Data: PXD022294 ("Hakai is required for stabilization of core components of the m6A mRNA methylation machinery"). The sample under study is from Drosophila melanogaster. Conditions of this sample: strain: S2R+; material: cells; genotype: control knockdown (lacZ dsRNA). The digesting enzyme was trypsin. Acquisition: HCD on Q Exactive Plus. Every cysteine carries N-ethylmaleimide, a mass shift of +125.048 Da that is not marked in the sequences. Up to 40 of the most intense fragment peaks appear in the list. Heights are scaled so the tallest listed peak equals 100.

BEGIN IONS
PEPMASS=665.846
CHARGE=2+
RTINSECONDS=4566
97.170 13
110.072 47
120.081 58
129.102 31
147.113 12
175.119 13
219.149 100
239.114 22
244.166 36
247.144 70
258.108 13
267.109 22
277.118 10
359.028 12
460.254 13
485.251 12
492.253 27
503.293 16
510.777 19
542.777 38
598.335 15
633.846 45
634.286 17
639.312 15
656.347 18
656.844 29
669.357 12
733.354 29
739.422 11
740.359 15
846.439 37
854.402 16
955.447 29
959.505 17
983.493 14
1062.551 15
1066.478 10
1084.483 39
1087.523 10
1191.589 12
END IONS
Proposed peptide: VFTHLVNEM(+15.99)PK
Estimated confidence: 99%
Modified residues: oxidation on M9; Molecular formula: C60H95N15O17S; Calculated mass: 1329.6751 Da; Cleavages seen: 7 of 10; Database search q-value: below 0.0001; Protein match: Importin-9 (Ipo9, Q9VGP4); Residues: 262-272; Organism: Drosophila melanogaster; Residues the ladder does not order: V1-F2, N7-M9
Labelled peaks:
imm. H: 110.072
imm. F: 120.081
y1-H2O: 129.102
y1: 147.113
a2: 219.149
internal-TH: 239.114
y2: 244.166
b2: 247.144
y8-CH4SO²⁺: 460.254
b4: 485.251
y8²⁺: 492.253
y9-CH4SO²⁺: 510.777
y9²⁺: 542.777
b5: 598.335
precursor-CH4SO²⁺: 633.846
y5: 634.286
precursor-H2O²⁺: 656.844
y6-CH4SO: 669.357
y6: 733.354
y7: 846.439
y8: 983.493
b9: 1087.523